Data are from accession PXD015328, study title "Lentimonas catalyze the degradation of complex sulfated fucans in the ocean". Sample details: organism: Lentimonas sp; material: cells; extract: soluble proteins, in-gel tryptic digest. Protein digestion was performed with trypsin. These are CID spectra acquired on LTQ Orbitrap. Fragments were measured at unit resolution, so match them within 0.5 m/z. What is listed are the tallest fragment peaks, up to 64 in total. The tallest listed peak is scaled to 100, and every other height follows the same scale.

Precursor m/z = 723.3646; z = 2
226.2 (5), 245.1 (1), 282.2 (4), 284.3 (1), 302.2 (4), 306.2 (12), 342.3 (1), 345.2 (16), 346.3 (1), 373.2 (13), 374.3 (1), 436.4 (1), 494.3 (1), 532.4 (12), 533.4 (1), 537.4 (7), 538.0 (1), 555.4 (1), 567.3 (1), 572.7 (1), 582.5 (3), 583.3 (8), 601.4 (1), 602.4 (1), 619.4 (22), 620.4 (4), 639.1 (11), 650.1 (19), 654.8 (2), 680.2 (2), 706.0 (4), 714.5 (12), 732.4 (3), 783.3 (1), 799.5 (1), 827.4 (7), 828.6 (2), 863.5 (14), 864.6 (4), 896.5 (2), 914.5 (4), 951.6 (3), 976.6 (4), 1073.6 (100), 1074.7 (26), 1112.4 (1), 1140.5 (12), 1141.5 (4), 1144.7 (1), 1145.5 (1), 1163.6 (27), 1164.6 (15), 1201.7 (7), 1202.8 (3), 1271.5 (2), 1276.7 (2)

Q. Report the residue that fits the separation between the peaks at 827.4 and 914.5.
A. The distance between the peaks is 87.1, which fits the residue mass of serine (S), 87.0.

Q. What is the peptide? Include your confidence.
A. FPGAPIMLSPEMR
Confidence: 99%

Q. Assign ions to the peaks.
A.
- b3, 302.2
- y2, 306.2
- a4, 345.2
- b4, 373.2
- b4 isotope, 374.3
- y4, 532.4
- y4 isotope, 533.4
- y9++, 537.4
- b6, 583.3
- y5, 619.4
- y5 isotope, 620.4
- y12++, 650.1
- y6, 732.4
- b8, 827.4
- b8 isotope, 828.6
- y7, 863.5
- y7 isotope, 864.6
- b9-H2O, 896.5
- b9, 914.5
- y8, 976.6
- y9, 1073.6
- y9 isotope, 1074.7
- b11, 1140.5
- b11 isotope, 1141.5
- y11, 1201.7
- y11 isotope, 1202.8

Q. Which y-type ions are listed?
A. y2, y4, y5, y6, y7, y8, y9, y11 and y12.